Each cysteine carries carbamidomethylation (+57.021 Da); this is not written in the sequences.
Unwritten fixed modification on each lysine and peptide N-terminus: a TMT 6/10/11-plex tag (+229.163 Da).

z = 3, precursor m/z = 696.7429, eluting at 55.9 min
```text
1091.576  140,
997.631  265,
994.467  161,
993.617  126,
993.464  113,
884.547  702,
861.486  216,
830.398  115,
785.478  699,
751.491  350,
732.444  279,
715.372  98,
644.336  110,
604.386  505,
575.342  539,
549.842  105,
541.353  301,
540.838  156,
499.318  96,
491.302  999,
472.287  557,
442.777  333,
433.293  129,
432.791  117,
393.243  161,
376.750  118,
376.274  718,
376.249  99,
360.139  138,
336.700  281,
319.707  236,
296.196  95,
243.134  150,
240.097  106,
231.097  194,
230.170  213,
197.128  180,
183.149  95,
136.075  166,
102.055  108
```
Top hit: TLMPLVITEEQLDK
Chance of being right: 99%
Modified residues: only the fixed ones; Calculated monoisotopic mass: 2087.1954 Da; Precursor mass error: +5.5 ppm; Intensity explained: 56%; From protein: 4-aminobutyrate--2-oxoglutarate transaminase (gabT, A0A6P1ZDB3); Residues: 407-420; Taxon: Oceanidesulfovibrio marinus; Precursor neutral mass: 2087.207 Da
Assigned peaks: 102.06 immonium E, 230.17 intact tag, 231.10 TE internal, 360.14 TEE internal, 376.27 y1, 491.30 y2, 575.34 b3, 604.39 y3, 732.44 y4, 785.48 b5, 861.49 y5, 884.55 b6, 997.63 b7, 1091.58 y7

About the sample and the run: The biological material was derived from Oceanidesulfovibrio marinus. Sample conditions: run type: fraction series; strain: CS1; material: cells. Digest: trypsin. Acquired on Q Exactive Plus with HCD.